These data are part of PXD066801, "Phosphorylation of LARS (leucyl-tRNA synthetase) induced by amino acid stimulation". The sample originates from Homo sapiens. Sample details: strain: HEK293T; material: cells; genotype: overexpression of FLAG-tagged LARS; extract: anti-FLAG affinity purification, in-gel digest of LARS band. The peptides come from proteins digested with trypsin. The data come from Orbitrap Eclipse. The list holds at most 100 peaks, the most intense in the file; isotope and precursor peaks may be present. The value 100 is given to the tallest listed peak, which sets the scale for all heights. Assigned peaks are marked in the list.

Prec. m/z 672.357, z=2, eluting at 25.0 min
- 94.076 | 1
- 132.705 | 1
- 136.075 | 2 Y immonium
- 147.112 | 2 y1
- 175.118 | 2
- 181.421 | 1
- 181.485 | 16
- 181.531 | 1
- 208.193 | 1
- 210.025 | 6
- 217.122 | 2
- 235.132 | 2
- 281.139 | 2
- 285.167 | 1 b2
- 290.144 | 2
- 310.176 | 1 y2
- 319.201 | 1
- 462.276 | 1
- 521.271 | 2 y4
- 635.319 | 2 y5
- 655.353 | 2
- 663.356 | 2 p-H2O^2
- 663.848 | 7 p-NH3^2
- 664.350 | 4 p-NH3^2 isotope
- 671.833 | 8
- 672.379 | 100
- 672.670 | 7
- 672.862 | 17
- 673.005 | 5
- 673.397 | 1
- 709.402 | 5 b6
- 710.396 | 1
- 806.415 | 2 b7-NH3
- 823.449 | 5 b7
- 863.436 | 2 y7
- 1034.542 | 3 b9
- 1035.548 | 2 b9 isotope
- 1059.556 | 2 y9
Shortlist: {"QRPVIDNPNYK": "99%"}
Share of listed intensity explained: 20%
Bond coverage: 6 of 10
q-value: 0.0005
Protein: Calnexin (CANX, P27824)
Residues: 370-380
Taxon: Homo sapiens
Peptide ends: one end was not made by the enzyme
Residues whose order the peaks leave open: Q1-R2, P3-V4, I5-D6, P8-N9